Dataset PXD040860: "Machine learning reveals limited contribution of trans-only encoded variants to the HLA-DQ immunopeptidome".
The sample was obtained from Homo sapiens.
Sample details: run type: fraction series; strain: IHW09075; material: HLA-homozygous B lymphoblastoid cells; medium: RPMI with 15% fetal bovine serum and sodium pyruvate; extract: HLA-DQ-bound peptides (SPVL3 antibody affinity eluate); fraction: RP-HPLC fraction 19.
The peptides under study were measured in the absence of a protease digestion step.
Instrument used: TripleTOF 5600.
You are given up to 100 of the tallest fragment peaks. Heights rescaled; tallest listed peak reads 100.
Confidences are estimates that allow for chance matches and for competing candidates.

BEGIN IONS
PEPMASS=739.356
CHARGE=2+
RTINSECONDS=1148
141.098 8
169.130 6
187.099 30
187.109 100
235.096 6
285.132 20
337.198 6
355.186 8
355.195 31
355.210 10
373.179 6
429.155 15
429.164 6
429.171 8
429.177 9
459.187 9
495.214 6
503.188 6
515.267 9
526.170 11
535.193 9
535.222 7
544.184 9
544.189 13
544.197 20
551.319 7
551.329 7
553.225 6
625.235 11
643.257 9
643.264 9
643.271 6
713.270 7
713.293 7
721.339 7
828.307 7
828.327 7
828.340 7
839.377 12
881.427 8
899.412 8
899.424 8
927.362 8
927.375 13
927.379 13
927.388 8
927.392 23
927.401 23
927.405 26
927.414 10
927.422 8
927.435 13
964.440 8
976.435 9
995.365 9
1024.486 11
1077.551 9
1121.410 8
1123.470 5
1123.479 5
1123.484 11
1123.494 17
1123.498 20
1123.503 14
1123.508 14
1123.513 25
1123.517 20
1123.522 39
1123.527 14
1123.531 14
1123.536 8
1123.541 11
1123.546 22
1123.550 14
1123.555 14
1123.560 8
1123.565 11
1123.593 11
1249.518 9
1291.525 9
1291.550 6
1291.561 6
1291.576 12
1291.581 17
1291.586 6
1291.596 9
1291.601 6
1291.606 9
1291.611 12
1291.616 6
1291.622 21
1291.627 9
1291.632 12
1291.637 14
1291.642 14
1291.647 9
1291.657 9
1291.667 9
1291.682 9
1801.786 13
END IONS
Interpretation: FHPDTDDVPVPAPA
P(correct): 0.90
Chemical formula: C67H96N16O22; Calculated mass: 1476.6885 Da; Share of listed intensity explained: 17%; Bonds covered: 6 of 13; Source protein: Nucleobindin-1 (NUCB1, Q02818); Observed mass: 1476.697 Da
Fragment matches: y2 at 187.109; b2 at 285.132; y4 at 355.195; y6 at 551.319; b6 at 713.293; b7 at 828.307; b8 at 927.388; b10 at 1123.503; b12 at 1291.596